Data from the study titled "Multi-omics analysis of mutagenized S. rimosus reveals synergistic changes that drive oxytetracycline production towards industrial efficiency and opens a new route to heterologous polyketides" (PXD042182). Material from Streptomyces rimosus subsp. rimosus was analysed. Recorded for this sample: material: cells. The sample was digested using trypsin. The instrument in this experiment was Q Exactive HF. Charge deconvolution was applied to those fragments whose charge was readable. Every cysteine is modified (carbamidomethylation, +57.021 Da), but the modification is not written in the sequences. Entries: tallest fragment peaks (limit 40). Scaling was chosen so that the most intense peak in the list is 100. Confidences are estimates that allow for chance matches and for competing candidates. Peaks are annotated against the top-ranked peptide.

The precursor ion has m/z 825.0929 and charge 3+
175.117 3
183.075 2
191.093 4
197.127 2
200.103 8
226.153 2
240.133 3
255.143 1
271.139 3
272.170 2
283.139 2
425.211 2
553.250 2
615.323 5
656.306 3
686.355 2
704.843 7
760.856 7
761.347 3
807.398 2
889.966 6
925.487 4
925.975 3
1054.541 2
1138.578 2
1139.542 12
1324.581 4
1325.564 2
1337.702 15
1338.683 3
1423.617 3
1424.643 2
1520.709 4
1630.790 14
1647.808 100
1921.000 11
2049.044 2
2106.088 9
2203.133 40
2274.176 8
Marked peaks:
175.12 → y1 +R
615.32 → y7
686.36 → y8 +A
889.97 → y21++
925.49 → y22++ +A
1921.00 → y23 +A
2049.04 → y25 +GA
2106.09 → y26 +G
2203.13 → y27 +P
2274.18 → y28 +A
200.10 → b2 +AQ
271.14 → b3 +A
425.21 → b5 +PG
183.08 → b2-NH3
240.13 → internal AAP
283.14 → internal APGG
Proposed peptide: AQAPGGAAAGLRPVSGPGGGSAAPGAGTGR (90%)
Calculated mass: 2472.2582 Da | Cleavages seen: 10 of 29 | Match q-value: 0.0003 | Organism: Streptomyces rimosus